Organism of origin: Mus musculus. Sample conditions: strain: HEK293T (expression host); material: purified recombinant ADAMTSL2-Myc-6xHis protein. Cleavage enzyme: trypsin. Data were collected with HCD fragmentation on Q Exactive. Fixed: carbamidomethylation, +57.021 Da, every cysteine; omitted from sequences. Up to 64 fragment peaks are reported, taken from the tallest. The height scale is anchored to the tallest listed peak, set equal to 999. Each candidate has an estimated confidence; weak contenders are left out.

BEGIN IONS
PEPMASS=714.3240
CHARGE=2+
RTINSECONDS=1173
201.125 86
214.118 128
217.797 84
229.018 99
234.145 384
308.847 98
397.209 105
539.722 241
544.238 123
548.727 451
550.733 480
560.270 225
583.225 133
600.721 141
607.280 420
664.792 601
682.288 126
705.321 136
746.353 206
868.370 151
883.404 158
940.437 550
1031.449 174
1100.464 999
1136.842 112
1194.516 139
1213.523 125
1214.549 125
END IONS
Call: VN(deam)LCGHWYYSK (confidence 0.90)
Chemical formula: C66H90N16O18S
Monoisotopic mass: 1426.6340 Da
Error: -0.4 ppm
Share of listed intensity explained: 73%
Bonds covered: 9 of 10
Source protein: ADAMTS-like protein 2 (Adamtsl2, Q7TSK7)
Protein positions: 936-946
Organism: Mus musculus
Observed mass: 1426.633 Da
Peak assignments: 234.145 y2, 397.209 y3, 550.733 y8^2+, 560.270 y4, 607.280 y9^2+, 664.792 y10^2+, 682.288 b6, 705.321 prec-H2O^2+, 746.353 y5, 868.370 b7, 883.404 y6, 940.437 y7, 1031.449 b8, 1100.464 y8, 1194.516 b9, 1213.523 y9